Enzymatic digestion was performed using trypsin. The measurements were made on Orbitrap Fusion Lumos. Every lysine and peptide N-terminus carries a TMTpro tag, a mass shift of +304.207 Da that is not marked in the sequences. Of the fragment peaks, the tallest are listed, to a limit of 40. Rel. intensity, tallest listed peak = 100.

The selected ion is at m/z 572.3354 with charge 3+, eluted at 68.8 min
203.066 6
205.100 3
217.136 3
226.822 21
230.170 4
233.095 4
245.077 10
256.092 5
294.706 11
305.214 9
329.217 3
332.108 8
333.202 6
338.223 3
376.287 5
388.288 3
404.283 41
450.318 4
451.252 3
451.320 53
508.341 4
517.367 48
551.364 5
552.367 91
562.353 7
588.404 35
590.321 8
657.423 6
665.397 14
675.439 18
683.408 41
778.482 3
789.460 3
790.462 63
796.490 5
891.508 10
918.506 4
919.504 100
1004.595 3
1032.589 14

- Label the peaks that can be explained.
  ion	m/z
b6	919.504
y2	552.367
b5	790.462
y1	451.320
b2	517.367
y3	683.408
b1	404.283
b3	588.404
b4	675.439
y3-H2O	665.397
b7	1032.589
int. DE	245.077
a6	891.508
intact tag	305.214
int. SDE	332.108
int. SD	203.066
y3-H2O(2+)	333.202
b4-H2O	657.423
a1	376.287
y4	796.490
int. MT	233.095
y4-H2O	778.482
a7	1004.595
int. MT-CO	205.100

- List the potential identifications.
  VIASDELMTK (0.99)